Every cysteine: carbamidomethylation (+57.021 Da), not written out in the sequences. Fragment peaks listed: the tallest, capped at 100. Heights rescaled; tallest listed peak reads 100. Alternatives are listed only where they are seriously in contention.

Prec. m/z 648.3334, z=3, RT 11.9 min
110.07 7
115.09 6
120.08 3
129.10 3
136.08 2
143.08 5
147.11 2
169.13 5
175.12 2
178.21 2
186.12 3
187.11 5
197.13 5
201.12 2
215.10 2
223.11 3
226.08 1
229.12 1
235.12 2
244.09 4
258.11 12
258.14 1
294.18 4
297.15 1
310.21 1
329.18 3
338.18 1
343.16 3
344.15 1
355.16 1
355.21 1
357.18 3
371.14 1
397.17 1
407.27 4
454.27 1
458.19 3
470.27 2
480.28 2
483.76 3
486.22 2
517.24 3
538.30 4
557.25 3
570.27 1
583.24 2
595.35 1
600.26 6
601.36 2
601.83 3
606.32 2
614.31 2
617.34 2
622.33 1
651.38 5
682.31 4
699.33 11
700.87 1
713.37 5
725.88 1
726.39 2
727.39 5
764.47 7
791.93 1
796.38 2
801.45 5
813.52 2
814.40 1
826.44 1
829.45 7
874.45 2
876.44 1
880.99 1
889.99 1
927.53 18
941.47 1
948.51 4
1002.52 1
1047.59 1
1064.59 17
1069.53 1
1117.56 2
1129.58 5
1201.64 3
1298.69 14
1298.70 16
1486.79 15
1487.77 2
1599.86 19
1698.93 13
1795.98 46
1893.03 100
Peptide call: KEVCPVLDQFLCHVAK 0.90
Molecular formula: C86H139N23O24S2
Precursor mass error: -1.1 ppm
Explained intensity: 9%
Bond coverage: 10 of 15
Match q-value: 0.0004
Precursor neutral mass: 1941.978 Da
Stretches of unproven order: K1-E2, V3-C4, P5-V6, H13-A15
Ion assignments: {"y1": 147.11, "y4": 454.27, "y5": 614.31, "y6": 727.39, "y7": 874.45, "y8": 1002.52, "y9": 1117.56, "b2": 258.14, "b4": 517.24, "b6": 713.37, "b7": 826.44, "b8": 941.47, "b9": 1069.53, "y1-H2O": 129.10, "y2-NH3": 201.12, "H immonium": 110.07, "F immonium": 120.08}

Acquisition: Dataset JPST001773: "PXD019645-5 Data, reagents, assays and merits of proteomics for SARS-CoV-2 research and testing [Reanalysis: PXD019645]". The digestion used trypsin. Instrument for these spectra: Orbitrap Fusion Lumos.